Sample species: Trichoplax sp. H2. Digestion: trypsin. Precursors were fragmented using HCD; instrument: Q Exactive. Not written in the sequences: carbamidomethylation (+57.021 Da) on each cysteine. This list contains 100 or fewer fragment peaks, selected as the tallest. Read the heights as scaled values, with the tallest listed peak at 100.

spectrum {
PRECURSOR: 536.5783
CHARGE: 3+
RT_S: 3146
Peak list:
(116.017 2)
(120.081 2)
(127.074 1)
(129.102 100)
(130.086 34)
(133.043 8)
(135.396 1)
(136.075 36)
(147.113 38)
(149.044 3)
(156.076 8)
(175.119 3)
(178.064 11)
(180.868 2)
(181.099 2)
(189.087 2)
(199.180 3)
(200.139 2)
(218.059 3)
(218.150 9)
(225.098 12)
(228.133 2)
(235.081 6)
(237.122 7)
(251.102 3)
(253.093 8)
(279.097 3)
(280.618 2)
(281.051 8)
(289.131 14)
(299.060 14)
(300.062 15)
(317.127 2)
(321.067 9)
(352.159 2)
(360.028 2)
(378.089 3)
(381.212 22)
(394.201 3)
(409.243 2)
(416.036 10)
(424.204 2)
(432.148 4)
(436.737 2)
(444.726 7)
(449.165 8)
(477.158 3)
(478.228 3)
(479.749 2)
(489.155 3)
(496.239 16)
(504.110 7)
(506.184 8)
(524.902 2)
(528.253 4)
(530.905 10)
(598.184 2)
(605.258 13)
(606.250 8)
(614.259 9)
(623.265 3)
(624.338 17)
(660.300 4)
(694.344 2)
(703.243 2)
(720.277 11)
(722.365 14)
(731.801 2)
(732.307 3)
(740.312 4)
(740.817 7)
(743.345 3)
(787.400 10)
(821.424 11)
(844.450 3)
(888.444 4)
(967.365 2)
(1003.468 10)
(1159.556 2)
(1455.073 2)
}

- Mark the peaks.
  {"129.10": "y1-H2O", "130.09": "y1-NH3", "133.04": "imm. C(cam)", "136.08": "imm. Y", "147.11": "y1", "200.14": "y2-H2O", "218.06": "int. CG", "218.15": "y2", "251.10": "int. DY-CO", "279.10": "int. DY", "289.13": "b2", "317.13": "int. CGV", "321.07": "int. CC", "378.09": "int. CCG", "381.21": "y3", "394.20": "y6++", "444.73": "y7++", "449.17": "b3", "477.16": "int. CCGV", "478.23": "y4-H2O", "489.16": "b4-NH3", "496.24": "y4", "506.18": "b4", "530.91": "parent-NH3+++", "605.26": "b5", "614.26": "b10++", "624.34": "y5", "660.30": "y11++", "703.24": "b6-NH3", "720.28": "b6", "731.80": "y12-NH3++", "732.31": "y12-NH3++ isotope", "740.31": "y12++", "740.82": "y12++ isotope", "787.40": "y6", "888.44": "y7", "967.37": "b8-NH3", "1003.47": "y8", "1159.56": "y10"}

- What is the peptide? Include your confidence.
  KCCGVDTYKDYAK [0.99]

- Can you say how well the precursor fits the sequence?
  Taking 536.5779 as the calculated m/z, the error equals +0.7 ppm.

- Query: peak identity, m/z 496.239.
  That peak, m/z 496.239, is y4: the last 4 residues (DYAK), charge 1+.

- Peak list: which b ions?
  b2, b3, b4, b5, b6 and b10.